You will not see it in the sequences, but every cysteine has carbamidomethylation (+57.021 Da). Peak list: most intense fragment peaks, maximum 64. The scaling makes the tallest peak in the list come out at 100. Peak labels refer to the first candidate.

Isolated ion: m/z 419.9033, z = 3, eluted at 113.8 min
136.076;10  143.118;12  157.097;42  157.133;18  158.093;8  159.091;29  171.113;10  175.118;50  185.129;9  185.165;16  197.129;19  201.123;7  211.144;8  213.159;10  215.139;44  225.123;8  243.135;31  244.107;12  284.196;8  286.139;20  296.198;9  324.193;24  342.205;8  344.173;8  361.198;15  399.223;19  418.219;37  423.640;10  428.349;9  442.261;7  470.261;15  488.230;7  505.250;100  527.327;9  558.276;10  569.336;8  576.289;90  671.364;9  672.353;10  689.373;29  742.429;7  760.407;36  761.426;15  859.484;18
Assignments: 175.118 = y1, 361.198 = y2, 418.219 = y3, 505.250 = y4, 576.289 = y5, 689.373 = y6, 760.407 = y7, 859.484 = y8, 157.097 = b2, 286.139 = b3, 399.223 = b4, 569.336 = b6, 158.093 = y1-NH3, 344.173 = y2-NH3, 488.230 = y4-NH3, 558.276 = y5-H2O, 671.364 = y6-H2O, 672.353 = y6-NH3, 143.118 = int. VA-CO, 157.133 = int. AL-CO, 171.113 = int. VA, 185.129 = int. AL, 185.165 = int. LV-CO, 213.159 = int. LV, 215.139 = int. EL-CO, 225.123 = int. EL-H2O, 243.135 = int. EL, 244.107 = int. GW, 284.196 = int. LVA, 324.193 = int. VEL-H2O, 342.205 = int. VEL, 159.091 = imm W
ID: GVELVALASGWR 0.99
PTMs: none
Elemental formula: C57H92N16O16
Error: +0.3 ppm
Bonds covered: 10 of 11
Source protein: Transcriptional regulator (ScpB/YpuH-like) (Rmet_2035, Q1LLR2)
Protein positions: 54-65
Observed mass: 1256.688 Da

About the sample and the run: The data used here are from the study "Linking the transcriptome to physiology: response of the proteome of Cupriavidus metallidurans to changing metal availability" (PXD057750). The sample derives from Cupriavidus metallidurans CH34. Sample conditions: medium: Tris-buffered mineral salt medium with sodium gluconate. Proteolytic enzyme: trypsin. The spectra come from Orbitrap Exploris 480, and fragmentation was by HCD.